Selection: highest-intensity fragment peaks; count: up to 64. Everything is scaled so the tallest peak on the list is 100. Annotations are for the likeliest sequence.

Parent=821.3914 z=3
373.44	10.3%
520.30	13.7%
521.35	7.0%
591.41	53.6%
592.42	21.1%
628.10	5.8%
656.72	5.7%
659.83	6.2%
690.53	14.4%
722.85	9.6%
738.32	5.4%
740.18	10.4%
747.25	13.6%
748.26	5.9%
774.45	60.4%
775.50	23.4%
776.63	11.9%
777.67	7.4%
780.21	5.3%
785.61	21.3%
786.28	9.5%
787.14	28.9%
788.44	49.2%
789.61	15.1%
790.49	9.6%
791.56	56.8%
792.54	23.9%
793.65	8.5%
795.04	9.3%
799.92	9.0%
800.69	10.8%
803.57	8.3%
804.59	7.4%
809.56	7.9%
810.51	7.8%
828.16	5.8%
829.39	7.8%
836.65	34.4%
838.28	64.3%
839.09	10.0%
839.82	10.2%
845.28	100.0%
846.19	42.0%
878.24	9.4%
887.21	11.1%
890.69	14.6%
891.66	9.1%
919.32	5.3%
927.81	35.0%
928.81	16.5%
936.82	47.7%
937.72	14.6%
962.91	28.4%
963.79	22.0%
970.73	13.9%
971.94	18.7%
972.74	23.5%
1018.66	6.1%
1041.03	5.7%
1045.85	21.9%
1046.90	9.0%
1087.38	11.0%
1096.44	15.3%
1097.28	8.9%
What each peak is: y3 +TPR = 373.44, y4 +M[Oxidation] = 520.30, y5 +A = 591.41, y6 +V = 690.53, y7 +T = 791.56, y8 +V = 890.69, y9 +Q = 1018.66, y12 2+ +GQD = 659.83, y13 2+ +C[Propionamide] = 747.25, y15 2+ +PV = 845.28, b6 = 774.45, b8 +PV = 970.73, b12 2+ = 722.85, b13 2+ +Q = 787.14, b14 2+ +V = 836.65, b15 2+ +T = 887.21, b16 2+ +V = 936.82, b17 2+ +A = 971.94, b18 2+ +M[Oxidation] = 1045.85, b19 2+ +T = 1096.44, b15-H2O 2+ = 878.24, b16-H2O 2+ = 927.81, y5 M+1 = 592.42, b6 M+1 = 775.50, y7 M+1 = 792.54, y8 M+1 = 891.66
Leading candidate: RQEC[Carbamidomethyl]SIPVC[Propionamide]GQDQVTVAM[Oxidation]TPR (0.60)

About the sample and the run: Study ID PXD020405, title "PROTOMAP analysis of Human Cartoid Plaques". Sample from Homo sapiens. Sample conditions: material: carotid atherosclerotic plaque tissue; clinical group: carotid atherosclerosis; method: SDS-PAGE in-gel tryptic digest, label-free LC-MS/MS; fraction: gel band 6. Proteins were digested with trypsin. Precursors were fragmented using CID. Fragments were measured at unit resolution, so match them within 0.5 m/z.